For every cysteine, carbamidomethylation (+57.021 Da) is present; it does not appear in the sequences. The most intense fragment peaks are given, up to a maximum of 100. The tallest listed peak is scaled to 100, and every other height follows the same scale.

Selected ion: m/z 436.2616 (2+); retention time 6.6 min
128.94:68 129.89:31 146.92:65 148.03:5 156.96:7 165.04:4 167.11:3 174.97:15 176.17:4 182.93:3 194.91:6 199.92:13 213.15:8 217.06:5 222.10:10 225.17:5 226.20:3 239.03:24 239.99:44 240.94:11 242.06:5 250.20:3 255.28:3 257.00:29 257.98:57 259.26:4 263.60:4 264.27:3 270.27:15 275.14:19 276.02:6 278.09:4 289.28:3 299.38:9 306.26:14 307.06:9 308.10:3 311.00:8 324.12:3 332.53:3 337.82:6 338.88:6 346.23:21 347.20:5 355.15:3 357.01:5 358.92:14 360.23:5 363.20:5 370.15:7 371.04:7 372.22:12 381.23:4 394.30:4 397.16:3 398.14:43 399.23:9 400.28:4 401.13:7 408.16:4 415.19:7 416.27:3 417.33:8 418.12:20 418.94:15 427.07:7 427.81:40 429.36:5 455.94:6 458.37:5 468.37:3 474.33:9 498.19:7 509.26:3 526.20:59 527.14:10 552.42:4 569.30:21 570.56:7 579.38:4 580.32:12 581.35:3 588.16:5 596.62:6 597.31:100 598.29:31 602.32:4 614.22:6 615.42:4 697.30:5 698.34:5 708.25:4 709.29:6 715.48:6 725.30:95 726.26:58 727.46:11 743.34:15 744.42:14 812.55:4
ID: RLQQAQK
Reliability: 0.99
Runners-up: none
Mods: none | Calculated mass: 870.5035 Da | Matched intensity: 51% | Bond coverage: 5 of 6 | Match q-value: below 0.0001 | Protein: Ribosomal RNA large subunit methyltransferase I (rlmI, Q8XD85) | Taxon: Escherichia coli | Observed mass: 870.509 Da | Order not shown by the fragments: R1-L2
Peak annotations: a1 or y1-H2O 128.94; y1 146.92; y2-H2O 257.00; b2 270.27; y2 275.14; y3 346.23; a3 370.15; b3-NH3 381.23; b3 398.14; b3 13C 399.23; y4 474.33; b4-NH3 509.26; b4 526.20; b4 13C 527.14; a5 569.30; b5-NH3 580.32; b5-NH3 13C 581.35; b5 597.31; b5 13C 598.29; y5 602.32; b6 725.30; b6 13C 726.26

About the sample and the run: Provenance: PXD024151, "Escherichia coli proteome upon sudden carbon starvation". The material is from Escherichia coli. Recorded for this sample: material: cells. Digested with trypsin. Spectra from LTQ Orbitrap Elite, fragmentation method CID. Expect fragment mass errors of up to 0.5 m/z.